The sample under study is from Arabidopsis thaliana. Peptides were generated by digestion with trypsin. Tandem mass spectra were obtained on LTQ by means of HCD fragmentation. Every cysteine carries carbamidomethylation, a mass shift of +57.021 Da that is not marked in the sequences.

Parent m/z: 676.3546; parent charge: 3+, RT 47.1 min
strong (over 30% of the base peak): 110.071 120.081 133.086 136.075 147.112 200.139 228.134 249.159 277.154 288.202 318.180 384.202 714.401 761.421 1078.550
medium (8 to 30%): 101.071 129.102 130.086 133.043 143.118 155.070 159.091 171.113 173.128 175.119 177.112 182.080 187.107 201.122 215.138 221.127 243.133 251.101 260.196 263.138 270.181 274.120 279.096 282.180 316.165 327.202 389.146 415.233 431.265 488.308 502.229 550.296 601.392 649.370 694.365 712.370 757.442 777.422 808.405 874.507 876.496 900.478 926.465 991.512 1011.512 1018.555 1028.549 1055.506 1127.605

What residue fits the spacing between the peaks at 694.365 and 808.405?
The gap is 114.040, which matches asparagine (N), residue mass 114.043.

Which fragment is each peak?
147.112 is y1 +K; 260.196 is y2 +L; 488.308 is y4 +DI; 601.392 is y5 +L; 761.421 is y6 +C; 874.507 is y7 +I; 1018.555 is y9 +GS; 384.202 is b3 +VFH; 694.365 is b6 +PNV; 808.405 is b7 +N; 129.102 is y1-H2O; 130.086 is y1-NH3; 389.146 is int CLD; 502.229 is int ICLD; 110.071 is immonium H; 120.081 is immonium F; 133.043 is immonium C(cam)

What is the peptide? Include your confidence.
{"VFHPNVNSNGSICLDILK": "confident"}